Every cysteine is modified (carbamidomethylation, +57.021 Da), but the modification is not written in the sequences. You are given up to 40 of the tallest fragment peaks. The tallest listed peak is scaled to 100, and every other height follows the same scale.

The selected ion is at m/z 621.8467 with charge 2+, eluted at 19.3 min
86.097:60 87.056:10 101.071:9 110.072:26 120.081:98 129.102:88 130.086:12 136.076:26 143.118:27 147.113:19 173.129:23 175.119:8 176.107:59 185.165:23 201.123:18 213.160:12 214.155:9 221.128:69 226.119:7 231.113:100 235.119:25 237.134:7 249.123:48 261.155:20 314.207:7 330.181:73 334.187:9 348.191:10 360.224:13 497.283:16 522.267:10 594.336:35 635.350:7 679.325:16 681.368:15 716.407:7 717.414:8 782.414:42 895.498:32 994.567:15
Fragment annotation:
y1 147.113
y2 261.155
y3 360.224
y4 497.283
y5 594.336
y6 681.368
y7 782.414
y8 895.498
y9 994.567
b2 249.123
b3 348.191
y1-18 129.102
y1-17 130.086
b2-18 231.113
b3-18 330.181
a2 221.128
int. TV-28 173.129
int. VL-28 185.165
int. TV 201.123
int. VL 213.160
int. PH 235.119
int. HV 237.134
int. TVL 314.207
int. PHV 334.187
imm(L/I) 86.097
imm(N) 87.056
imm(H) 110.072
imm(F) 120.081
Peptide matches: {"FTVLTSPHVNK": 0.99}
Theoretical neutral mass: 1241.6768 Da; Precursor error: +1.6 ppm; Matched intensity: 83%; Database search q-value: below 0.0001; Species: Aliivibrio salmonicida

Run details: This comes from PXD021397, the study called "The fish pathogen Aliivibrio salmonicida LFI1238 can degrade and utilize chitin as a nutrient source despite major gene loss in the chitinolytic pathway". The origin of the sample is Aliivibrio salmonicida LFI1238. Experimental condition: strain: LFI1238; medium: minimal medium with 1% beta-chitin as sole carbon source; time: mid-exponential phase. Protease used: trypsin. Setup: Q Exactive, HCD.